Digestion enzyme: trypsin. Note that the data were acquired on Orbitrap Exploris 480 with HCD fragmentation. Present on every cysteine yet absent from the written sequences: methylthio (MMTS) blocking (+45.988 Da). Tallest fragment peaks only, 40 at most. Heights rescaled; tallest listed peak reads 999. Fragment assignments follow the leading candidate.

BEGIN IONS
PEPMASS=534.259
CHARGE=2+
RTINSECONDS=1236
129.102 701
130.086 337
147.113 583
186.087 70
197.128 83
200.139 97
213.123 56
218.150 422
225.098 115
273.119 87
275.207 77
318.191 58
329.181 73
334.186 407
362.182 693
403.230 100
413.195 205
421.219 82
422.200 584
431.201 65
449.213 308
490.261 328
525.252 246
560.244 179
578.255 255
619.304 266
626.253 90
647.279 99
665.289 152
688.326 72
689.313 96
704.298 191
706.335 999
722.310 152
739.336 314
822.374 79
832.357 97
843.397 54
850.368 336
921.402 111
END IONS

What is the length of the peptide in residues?
Peptide length = 10 residues.

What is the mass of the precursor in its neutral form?
1066.503 Da [(m/z − 1.00728) × 2].

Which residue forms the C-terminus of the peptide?
K, that is, lysine.

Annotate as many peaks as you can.
y1-18: 129.10
y1-17: 130.09
y1: 147.11
int. GQ: 186.09
a2: 197.13
y2-18: 200.14
y2: 218.15
int. HS: 225.10
int. SGQ: 273.12
y3-17: 329.18
a3: 334.19
b3: 362.18
y4: 403.23
y8-18(2+): 413.20
a4: 421.22
y8(2+): 422.20
b4-18: 431.20
b4: 449.21
y5: 490.26
p-18(2+): 525.25
b5-18: 560.24
b5: 578.26
y6: 619.30
b6-18: 647.28
b6: 665.29
y7-18: 688.33
y7-17: 689.31
b7-18: 704.30
y7: 706.34
b7: 722.31
a8: 822.37
b8-18: 832.36
y8: 843.40
b8: 850.37
b9: 921.40

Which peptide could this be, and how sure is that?
[Gln->pyro-Glu]-QLHSESGQAK
Assignment confidence: near certain, 99%

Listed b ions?
b3, b4, b5, b6, b7, b8 and b9.

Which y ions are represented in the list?
y1, y2, y4, y5, y6, y7 and y8.